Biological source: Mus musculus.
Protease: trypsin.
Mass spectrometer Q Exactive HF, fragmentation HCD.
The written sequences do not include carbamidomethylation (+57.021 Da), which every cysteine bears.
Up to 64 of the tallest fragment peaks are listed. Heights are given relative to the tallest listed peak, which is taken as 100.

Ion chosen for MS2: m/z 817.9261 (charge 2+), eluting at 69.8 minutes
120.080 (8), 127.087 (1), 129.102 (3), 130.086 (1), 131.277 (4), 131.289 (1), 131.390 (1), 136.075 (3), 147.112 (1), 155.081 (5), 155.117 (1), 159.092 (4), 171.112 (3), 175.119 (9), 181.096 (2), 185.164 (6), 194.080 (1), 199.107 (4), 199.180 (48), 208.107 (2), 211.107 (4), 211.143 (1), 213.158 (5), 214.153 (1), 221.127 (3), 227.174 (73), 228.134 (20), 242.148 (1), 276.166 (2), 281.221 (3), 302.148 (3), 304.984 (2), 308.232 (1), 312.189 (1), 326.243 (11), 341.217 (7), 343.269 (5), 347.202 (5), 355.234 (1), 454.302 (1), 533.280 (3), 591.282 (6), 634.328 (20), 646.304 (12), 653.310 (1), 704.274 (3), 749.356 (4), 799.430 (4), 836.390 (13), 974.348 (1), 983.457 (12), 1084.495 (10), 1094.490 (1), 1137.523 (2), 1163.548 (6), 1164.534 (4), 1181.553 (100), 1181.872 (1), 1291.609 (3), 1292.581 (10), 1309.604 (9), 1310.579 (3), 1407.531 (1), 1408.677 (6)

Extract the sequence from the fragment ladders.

With a charge of 2+, the precursor at m/z 817.9261 amounts to 1633.838 Da as a neutral molecule.

Series: y; read from: C-terminus; start: water plus a proton (19.018):
y1 175.119: +156.101 = R
y2 276.166: +101.047 = T
y3 347.202: +71.036 = A
y4 533.280: +186.078 = W
y5 634.328: +101.048 = T
y6 749.356: +115.028 = D
y7 836.390: +87.034 = S
y8 983.457: +147.067 = F
y9 1084.495: +101.038 = T
y10 1181.553: +97.058 = P
y11 1309.604: +128.051 = Q
y12 1408.677: +99.073 = V
Remaining mass between the last y ion and MH+: 226.17 = possibly L/I + L/I

b series | from N-terminus | start H+ (1.007):
b2 227.174: +226.167 = possibly L/I + L/I
b3 326.243: +99.069 = V
b4 454.302: +128.059 = Q

What the steps support is <226.167>VQPTFSDTWATR; they leave the rest open.

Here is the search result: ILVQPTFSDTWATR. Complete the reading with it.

IL accounts for the 226.167 gap (calc. 226.168).
The whole peptide comes to 1633.846 Da, against 1633.838 measured.

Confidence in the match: almost certain
Ion assignments: 1181.553 y10, 227.174 b2, 199.180 a2, 634.328 y5, 228.134 int(VQ), 836.390 y7, 983.457 y8, 646.304 y11-H2O++, 326.243 b3, 1084.495 y9, 1292.581 y11-NH3, 175.119 y1, 1309.604 y11, 120.080 immonium F, 341.217 int(LVQ), 1408.677 y12, 591.282 y10++, 185.164 int(LV-CO), 1163.548 y10-H2O, 347.202 y3, 213.158 int(LV), 199.107 int(PT), 749.356 y6, 159.092 immonium W, 1164.534 y10-NH3, 171.112 int(PT-CO), 533.280 y4, 1291.609 y11-H2O, 181.096 int(PT-H2O), 276.166 y2, 454.302 b4, 308.232 b3-H2O